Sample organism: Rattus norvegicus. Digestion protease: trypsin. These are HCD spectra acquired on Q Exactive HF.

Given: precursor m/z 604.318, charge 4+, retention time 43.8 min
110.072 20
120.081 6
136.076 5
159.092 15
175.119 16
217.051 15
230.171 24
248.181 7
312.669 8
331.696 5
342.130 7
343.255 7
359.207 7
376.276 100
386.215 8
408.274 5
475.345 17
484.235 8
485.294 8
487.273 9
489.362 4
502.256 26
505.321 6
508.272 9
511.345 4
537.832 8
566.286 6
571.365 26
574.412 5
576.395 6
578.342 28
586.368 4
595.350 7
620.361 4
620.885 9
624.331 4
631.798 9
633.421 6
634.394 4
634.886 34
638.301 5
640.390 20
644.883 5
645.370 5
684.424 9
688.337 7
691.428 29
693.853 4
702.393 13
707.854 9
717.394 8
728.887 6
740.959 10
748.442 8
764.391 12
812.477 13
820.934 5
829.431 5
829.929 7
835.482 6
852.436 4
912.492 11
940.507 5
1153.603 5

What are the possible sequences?
[TMT6plex]-LPAEWNVLGTDHTLHDGGPR
Certainty: secure, 99%

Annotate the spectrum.
110.072 [immonium H], 159.092 [immonium W], 175.119 [y1], 230.171 [intact tag], 343.255 [b1], 386.215 [y4], 511.345 [b3], 631.798 [y12(2+)], 638.301 [y6], 640.390 [b4], 688.337 [y13(2+)], 852.436 [y8], 940.507 [b6]

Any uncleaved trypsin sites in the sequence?
None.